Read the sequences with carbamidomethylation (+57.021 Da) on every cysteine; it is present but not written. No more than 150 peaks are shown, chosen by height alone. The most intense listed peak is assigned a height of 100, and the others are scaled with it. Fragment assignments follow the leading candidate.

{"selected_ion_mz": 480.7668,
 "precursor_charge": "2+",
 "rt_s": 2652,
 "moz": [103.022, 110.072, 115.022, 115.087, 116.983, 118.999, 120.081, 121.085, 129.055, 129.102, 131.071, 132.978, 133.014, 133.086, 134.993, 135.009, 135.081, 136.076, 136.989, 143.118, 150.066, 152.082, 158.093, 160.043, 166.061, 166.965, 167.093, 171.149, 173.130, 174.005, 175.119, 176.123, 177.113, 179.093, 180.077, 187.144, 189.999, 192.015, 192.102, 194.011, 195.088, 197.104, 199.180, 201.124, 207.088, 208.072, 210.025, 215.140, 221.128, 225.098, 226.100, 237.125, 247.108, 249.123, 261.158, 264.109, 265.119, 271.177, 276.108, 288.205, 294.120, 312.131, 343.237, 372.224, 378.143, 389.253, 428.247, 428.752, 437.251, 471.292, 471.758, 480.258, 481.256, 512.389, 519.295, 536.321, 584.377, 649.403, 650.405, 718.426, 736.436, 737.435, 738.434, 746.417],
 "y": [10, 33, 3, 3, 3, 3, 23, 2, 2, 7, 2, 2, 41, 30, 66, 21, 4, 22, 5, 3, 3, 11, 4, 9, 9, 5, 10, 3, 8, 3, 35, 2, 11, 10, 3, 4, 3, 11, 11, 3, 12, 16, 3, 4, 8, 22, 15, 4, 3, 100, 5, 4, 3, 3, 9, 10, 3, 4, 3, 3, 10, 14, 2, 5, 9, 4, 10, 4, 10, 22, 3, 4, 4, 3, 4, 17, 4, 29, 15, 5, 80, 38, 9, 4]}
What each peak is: 175.119 y(1)+ +R; 288.205 y(2)+ +I; 389.253 y(3)+ +T; 536.321 y(4)+ +F; 649.403 y(5)+ +I; 736.436 y(6)+ +S; 437.251 y(7)++ +H; 225.098 b(2)+ +SH; 312.131 b(3)+ +S; 158.093 y(1)-NH3+; 271.177 y(2)-NH3+; 372.224 y(3)-NH3+; 519.295 y(4)-NH3+; 718.426 y(6)-H2O+; 428.247 y(7)-H2O++; 207.088 b(2)-H2O+; 294.120 b(3)-H2O+; 197.104 a(2)+; 471.758 prec-H2O++; 173.130 int. SI-CO; 187.144 int. TI-CO; 201.124 int. SI; 215.140 int. TI; 221.128 int. FT-CO; 249.123 int. FT; 261.158 int. IF; 110.072 imm H; 120.081 imm F; 121.085 imm F M+1; 176.123 y(1)+ M+1; 226.100 b(2)+ M+1; 428.752 y(7)-H2O++ M+1; 650.405 y(5)+ M+1; 737.435 y(6)+ M+1; 738.434 y(6)+ M+2
Sequence: SHSIFTIR [firm]
PTMs: none
Elemental formula: C43H69N13O12
Monoisotopic mass: 959.5189 Da
Intensity explained: 53%
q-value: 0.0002
Observed mass: 959.519 Da

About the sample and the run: The biological material was derived from Mus musculus. Recorded for this sample: material: embryonic stem cells; silac mix: Tet1 FLAG IP (light) vs empty vector IP (heavy). Cleavage enzyme: trypsin. Mass spectrometer: LTQ Orbitrap Velos. Fragmentation method: HCD.